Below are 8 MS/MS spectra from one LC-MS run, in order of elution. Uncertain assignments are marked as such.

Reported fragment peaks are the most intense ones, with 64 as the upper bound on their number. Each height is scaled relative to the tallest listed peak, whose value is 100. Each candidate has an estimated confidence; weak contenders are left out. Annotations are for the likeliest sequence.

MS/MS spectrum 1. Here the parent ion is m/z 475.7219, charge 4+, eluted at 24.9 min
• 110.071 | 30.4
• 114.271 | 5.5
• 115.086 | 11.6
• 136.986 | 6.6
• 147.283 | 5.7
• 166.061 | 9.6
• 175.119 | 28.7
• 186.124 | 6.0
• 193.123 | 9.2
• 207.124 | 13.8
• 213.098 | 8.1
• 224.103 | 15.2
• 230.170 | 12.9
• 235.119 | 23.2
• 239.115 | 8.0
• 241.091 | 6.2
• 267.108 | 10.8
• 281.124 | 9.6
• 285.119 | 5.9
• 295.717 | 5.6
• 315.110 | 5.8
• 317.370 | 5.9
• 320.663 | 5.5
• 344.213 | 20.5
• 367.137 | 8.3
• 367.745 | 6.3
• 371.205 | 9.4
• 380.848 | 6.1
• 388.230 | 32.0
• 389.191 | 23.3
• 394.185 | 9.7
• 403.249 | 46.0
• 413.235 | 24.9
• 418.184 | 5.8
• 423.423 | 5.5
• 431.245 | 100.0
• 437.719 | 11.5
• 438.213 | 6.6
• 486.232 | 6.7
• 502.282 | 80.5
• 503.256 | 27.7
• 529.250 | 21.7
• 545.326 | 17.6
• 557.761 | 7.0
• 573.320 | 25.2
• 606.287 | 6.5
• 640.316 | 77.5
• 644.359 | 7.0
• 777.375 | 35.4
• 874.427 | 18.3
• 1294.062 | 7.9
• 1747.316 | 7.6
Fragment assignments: {"175.12": "y1+", "388.23": "y3+", "503.26": "y4+", "640.32": "y5+", "320.66": "y5++", "777.38": "y6+", "389.19": "y6++", "874.43": "y7+", "437.72": "y7++", "344.21": "b2+", "431.25": "b3+", "502.28": "b4+", "573.32": "b5+", "644.36": "b6+", "371.21": "y3-NH3+", "486.23": "y4-NH3+", "529.25": "y9-H3PO4++", "413.24": "b3-H2O+", "403.25": "a3+", "545.33": "a5+", "207.12": "internal PH-CO", "235.12": "internal PH", "367.14": "internal HDN", "110.07": "immonium H", "230.17": "tag ion"}
Proposed peptide: (+229.16)-GGSAAATS(+79.97)NPHHDNVR (highly likely)

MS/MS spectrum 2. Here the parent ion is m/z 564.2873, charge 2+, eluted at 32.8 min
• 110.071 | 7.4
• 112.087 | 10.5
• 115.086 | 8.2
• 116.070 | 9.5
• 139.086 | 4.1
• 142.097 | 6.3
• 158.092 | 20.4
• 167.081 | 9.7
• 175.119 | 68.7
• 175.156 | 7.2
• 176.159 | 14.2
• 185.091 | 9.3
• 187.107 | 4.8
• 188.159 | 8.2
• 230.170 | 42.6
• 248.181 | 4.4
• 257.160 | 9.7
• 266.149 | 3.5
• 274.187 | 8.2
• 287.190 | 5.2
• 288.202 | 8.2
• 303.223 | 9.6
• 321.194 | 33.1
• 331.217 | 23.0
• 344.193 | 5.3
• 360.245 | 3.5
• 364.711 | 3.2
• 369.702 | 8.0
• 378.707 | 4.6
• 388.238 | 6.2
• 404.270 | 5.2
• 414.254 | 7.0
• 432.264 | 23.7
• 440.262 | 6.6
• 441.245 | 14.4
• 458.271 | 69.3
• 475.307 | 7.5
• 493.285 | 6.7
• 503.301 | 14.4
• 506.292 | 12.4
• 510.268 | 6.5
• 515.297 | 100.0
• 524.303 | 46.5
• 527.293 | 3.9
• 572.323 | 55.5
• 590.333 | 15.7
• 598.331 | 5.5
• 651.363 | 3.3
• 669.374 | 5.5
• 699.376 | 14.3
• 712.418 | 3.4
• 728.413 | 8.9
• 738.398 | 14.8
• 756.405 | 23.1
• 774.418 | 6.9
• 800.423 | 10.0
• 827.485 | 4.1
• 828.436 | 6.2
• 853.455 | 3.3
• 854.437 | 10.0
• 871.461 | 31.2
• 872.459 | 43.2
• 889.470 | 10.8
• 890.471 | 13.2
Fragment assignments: {"175.12": "y1+", "274.19": "y2+", "458.27": "y4+", "331.22": "b1+", "432.26": "b2+", "503.30": "b3+", "158.09": "y1-NH3+", "257.16": "y2-NH3+", "344.19": "y3-NH3+", "440.26": "y4-H2O+", "441.25": "y4-NH3+", "527.29": "y5-H3PO4+", "598.33": "y6-H3PO4+", "699.38": "y7-H3PO4+", "414.25": "b2-H2O+", "572.32": "b4-H3PO4+", "669.37": "b5-H3PO4+", "756.41": "b6-H3PO4+", "303.22": "a1+", "404.27": "a2+", "475.31": "a3+", "515.30": "prec-H3PO4++", "167.08": "internal PS-H2O", "185.09": "internal PS", "187.11": "internal SV", "112.09": "immonium R-NH3", "230.17": "tag ion"}
Proposed peptide: (+229.16)-TTAS(+79.97)PSVR (almost certain)

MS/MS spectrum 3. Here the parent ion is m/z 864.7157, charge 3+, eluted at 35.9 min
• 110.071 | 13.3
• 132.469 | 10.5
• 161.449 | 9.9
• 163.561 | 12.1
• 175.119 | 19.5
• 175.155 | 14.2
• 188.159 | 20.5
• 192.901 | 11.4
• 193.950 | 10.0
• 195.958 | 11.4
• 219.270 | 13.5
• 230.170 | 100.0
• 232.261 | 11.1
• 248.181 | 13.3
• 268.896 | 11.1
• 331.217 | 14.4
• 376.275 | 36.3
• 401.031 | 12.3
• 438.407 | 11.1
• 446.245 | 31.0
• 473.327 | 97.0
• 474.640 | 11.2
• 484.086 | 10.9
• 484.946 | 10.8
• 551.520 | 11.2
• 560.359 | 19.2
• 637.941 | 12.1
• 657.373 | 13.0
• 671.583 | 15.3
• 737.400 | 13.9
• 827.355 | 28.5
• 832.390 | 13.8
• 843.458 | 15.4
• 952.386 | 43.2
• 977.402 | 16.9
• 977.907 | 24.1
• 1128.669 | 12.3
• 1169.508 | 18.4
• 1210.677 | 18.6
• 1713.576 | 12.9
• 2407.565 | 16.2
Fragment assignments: {"376.28": "y1+", "473.33": "y2+", "560.36": "y3+", "331.22": "b1+", "446.25": "b2+", "952.39": "b7+", "657.37": "y4-H2O+", "230.17": "tag ion"}
Proposed peptide: (+229.16)-TDC(+57.02)SSGDASRPSS(+79.97)DNADSPK(+229.16) (less likely); (+229.16)-TDC(+57.02)SSGDAS(+79.97)RPSSDNADSPK(+229.16) (less likely); (+229.16)-TDC(+57.02)SSGDASRPS(+79.97)SDNADSPK(+229.16) (less likely); (+229.16)-TDC(+57.02)SSGDASRPSSDNADS(+79.97)PK(+229.16) (less likely)
Too few site-determining ions to place the modification firmly.

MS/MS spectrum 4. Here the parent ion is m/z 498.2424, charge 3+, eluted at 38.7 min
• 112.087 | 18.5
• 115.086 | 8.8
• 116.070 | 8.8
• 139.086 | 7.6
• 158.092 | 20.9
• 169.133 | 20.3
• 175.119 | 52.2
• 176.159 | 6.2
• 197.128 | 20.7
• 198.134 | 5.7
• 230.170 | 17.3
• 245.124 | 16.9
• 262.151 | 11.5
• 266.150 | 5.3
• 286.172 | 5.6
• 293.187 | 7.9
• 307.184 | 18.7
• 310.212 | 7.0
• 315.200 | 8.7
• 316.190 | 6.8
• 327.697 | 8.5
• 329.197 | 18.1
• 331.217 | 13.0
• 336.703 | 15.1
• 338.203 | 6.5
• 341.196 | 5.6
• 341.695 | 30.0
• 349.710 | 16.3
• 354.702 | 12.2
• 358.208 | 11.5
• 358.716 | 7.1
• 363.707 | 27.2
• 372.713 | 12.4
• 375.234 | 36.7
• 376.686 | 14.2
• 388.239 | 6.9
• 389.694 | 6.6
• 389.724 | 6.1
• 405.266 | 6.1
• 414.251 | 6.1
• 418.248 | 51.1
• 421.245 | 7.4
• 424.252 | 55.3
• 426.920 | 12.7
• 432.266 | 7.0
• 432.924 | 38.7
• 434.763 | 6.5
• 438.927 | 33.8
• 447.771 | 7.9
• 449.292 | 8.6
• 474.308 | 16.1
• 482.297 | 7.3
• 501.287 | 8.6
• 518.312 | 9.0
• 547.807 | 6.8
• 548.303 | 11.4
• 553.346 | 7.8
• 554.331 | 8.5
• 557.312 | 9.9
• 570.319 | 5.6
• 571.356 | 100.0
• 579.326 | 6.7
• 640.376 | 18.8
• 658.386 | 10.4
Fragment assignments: {"175.12": "y1+", "262.15": "y2+", "375.23": "y3+", "474.31": "y4+", "571.36": "y5+", "331.22": "b1+", "432.27": "b2+", "158.09": "y1-NH3+", "245.12": "y2-NH3+", "358.21": "y3-NH3+", "553.35": "y5-H2O+", "554.33": "y5-NH3+", "640.38": "y6-H3PO4+", "414.25": "b2-H2O+", "501.29": "b3-H3PO4+", "329.20": "b4-H3PO4++", "310.21": "internal PVL", "112.09": "immonium R-NH3", "230.17": "tag ion"}
Proposed peptide: (+229.16)-TTS(+79.97)RS(+79.97)PVLSR (highly likely); (+229.16)-TT(+79.97)SRS(+79.97)PVLSR (less likely)
Too few site-determining ions to place the modification firmly.

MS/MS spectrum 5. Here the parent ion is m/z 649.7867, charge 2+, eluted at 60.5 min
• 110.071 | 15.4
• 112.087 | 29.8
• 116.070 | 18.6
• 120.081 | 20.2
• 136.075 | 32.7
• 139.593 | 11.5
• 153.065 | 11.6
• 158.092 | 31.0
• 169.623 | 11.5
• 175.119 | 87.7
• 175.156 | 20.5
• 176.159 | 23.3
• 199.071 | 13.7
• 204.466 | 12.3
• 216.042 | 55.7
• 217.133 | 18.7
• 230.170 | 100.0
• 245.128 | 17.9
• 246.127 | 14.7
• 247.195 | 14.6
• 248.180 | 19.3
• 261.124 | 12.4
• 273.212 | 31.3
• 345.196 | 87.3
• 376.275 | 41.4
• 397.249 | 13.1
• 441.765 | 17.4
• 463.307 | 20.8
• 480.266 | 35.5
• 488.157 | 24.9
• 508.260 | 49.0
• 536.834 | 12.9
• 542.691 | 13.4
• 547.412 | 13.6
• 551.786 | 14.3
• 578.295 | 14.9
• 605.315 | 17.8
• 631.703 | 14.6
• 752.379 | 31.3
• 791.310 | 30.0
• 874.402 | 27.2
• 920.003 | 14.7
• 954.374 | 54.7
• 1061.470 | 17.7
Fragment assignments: {"175.12": "y1+", "791.31": "y5+", "954.37": "y6+", "345.20": "b1+", "508.26": "b2+", "605.32": "b3+", "752.38": "b4+", "158.09": "y1-NH3+", "480.27": "a2+", "217.13": "internal PF-CO", "245.13": "internal PF", "261.12": "internal YP", "488.16": "internal PFY(+79.97)", "112.09": "immonium R-NH3", "120.08": "immonium F", "136.08": "immonium Y", "216.04": "immonium Y(ph)", "230.17": "tag ion"}
Proposed peptide: (+229.16)-DYPFY(+79.97)ER (almost certain)

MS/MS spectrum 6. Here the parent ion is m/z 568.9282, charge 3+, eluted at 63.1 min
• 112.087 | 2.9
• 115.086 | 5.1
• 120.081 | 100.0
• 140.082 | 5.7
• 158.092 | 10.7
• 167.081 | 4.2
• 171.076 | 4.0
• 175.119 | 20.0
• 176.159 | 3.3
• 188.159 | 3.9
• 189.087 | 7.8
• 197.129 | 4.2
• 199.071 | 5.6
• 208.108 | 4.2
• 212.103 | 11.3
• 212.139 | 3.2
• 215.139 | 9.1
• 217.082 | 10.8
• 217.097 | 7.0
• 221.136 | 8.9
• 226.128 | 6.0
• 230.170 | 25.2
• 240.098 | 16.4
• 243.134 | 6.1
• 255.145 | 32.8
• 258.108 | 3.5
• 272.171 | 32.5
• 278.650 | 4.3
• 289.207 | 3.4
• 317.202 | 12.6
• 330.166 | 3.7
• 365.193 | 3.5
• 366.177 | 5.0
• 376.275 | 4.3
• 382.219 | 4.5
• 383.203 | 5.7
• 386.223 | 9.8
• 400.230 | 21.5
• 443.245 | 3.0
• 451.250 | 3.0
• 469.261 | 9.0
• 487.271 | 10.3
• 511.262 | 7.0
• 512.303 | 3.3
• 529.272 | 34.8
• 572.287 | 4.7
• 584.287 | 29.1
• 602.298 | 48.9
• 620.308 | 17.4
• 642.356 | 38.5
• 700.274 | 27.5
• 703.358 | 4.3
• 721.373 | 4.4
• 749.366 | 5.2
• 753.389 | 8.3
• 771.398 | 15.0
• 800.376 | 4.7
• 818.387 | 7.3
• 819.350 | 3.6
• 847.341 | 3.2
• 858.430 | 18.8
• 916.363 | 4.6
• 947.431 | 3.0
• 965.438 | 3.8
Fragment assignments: {"175.12": "y1+", "272.17": "y2+", "400.23": "y3+", "529.27": "y4+", "642.36": "y5+", "771.40": "y6+", "858.43": "y7+", "317.20": "b1+", "700.27": "b4+", "847.34": "b5+", "158.09": "y1-NH3+", "255.15": "y2-NH3+", "382.22": "y3-H2O+", "383.20": "y3-NH3+", "511.26": "y4-H2O+", "753.39": "y6-H2O+", "386.22": "b2-H3PO4+", "487.27": "b3-H3PO4+", "602.30": "b4-H3PO4+", "749.37": "b5-H3PO4+", "916.36": "b6-H2O+", "965.44": "b7-H3PO4+", "289.21": "a1+", "819.35": "a5+", "189.09": "internal TD-CO", "199.07": "internal TD-H2O", "215.14": "internal EL-CO", "217.08": "internal TD", "240.10": "internal EQ-H2O", "243.13": "internal EL", "258.11": "internal EQ", "330.17": "internal SEL", "112.09": "immonium R-NH3", "120.08": "immonium F", "230.17": "tag ion"}
Proposed peptide: (+229.16)-SS(+79.97)TDFSELEQPR (more likely than not); (+229.16)-SST(+79.97)DFSELEQPR (less likely)
Too few site-determining ions to place the modification firmly.

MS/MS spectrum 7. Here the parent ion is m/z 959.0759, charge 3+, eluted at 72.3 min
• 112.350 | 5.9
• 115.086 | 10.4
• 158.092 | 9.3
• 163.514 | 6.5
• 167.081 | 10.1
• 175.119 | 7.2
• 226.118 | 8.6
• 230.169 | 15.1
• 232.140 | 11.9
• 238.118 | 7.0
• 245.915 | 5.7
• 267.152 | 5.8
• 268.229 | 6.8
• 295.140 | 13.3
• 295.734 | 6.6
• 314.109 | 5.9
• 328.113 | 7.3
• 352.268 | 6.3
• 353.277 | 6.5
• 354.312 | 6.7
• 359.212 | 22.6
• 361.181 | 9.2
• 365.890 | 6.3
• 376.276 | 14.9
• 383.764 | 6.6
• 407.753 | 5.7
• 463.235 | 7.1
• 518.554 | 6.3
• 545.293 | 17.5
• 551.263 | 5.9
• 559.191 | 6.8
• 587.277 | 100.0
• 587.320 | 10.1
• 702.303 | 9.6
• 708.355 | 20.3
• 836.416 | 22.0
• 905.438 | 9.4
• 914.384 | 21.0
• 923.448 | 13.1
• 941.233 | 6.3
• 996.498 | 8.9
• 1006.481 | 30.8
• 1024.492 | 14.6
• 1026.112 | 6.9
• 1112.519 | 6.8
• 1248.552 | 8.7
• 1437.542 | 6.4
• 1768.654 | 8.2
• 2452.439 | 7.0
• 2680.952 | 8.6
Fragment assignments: {"175.12": "y1+", "232.14": "y2+", "361.18": "y3+", "587.28": "y5+", "702.30": "y6+", "914.38": "y8+", "359.21": "b1+", "545.29": "b2+", "708.36": "b3+", "836.42": "b4+", "923.45": "b5+", "1024.49": "b6+", "158.09": "y1-NH3+", "1248.55": "y12-H3PO4+", "905.44": "b5-H2O+", "1006.48": "b6-H2O+", "996.50": "a6+", "226.12": "internal PQ", "328.11": "internal PDD", "230.17": "tag ion"}
Proposed peptide: (+229.16)-EWYQSTIPQS(+79.97)PS(+79.97)PAPDDPEEGR (almost certain)

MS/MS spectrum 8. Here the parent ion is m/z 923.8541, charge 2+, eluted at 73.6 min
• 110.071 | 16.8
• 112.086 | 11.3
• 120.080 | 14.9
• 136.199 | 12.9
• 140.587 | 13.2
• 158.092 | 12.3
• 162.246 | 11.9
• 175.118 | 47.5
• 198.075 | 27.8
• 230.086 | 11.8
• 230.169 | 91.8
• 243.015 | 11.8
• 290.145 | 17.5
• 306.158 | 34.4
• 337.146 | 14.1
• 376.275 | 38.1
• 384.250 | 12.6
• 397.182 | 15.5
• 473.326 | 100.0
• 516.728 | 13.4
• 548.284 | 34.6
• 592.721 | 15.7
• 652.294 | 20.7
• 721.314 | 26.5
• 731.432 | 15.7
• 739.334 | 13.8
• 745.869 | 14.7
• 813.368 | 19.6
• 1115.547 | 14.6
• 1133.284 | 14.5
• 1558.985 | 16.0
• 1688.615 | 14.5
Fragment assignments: {"175.12": "y1+", "306.16": "y2+", "548.28": "y4+", "652.29": "b3+", "158.09": "y1-NH3+", "721.31": "b4-H3PO4+", "112.09": "immonium R-NH3", "120.08": "immonium F", "230.17": "tag ion"}
Proposed peptide: (+229.16)-FC(+57.02)DS(+79.97)PTS(+79.97)DLEMR (less likely); (+229.16)-FC(+57.02)DSPT(+79.97)S(+79.97)DLEMR (less likely); (+229.16)-FC(+57.02)DS(+79.97)PT(+79.97)SDLEMR (less likely)
Too few site-determining ions to place the modification firmly.

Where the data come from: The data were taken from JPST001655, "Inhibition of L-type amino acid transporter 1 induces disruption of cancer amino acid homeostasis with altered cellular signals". The sample derives from Homo sapiens. Sample details: material: biliary tract cancer cells; strain: KKU-100; time: 30 min; extract: Fe(III)-IMAC phosphopeptide enrichment. Digestion was done with trypsin. Instrument of acquisition: Q Exactive.